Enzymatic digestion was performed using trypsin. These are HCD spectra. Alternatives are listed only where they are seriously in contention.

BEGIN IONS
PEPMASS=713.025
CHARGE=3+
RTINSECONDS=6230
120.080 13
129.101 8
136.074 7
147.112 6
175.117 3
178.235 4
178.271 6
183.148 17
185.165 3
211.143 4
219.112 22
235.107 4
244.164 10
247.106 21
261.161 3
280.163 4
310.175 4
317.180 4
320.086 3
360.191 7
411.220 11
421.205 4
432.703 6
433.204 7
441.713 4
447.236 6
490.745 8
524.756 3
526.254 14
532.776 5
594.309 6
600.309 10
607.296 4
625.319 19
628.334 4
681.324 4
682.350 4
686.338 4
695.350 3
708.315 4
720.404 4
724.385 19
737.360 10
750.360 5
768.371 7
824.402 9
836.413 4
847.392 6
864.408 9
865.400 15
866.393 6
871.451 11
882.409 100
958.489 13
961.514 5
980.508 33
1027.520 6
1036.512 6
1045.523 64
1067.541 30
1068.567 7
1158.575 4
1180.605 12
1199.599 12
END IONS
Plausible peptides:
* KGNFFSSNPISSFVVDTYK (almost certain)
Mods: none | Elemental formula: C99H145N23O30 | Intensity explained: 58% | Cleavages seen: 14 of 18 | Neutral mass: 2136.053 Da | Residues whose order the peaks leave open: K1-F4, P9-I10
Matched peaks: y1 at 147.112, y2 at 310.175, y3 at 411.220, y4 at 526.254, y5 at 625.319, y6 at 724.385, y7 at 871.451, y8 at 958.489, y9 at 1045.523, y11^2+ at 628.334, b4 at 447.236, b5 at 594.309, b6 at 681.324, b7 at 768.371, b8 at 882.409, b8^2+ at 441.713, y1-H2O at 129.101, y9-H2O at 1027.520, b7-H2O at 750.360, b8-H2O at 864.408, b8-NH3 at 865.400, b8-H2O^2+ at 432.703, b8-NH3^2+ at 433.204, internal PI-CO at 183.148, internal PI at 211.143, internal FS at 235.107, internal SSFV at 421.205, immonium F at 120.080, immonium Y at 136.074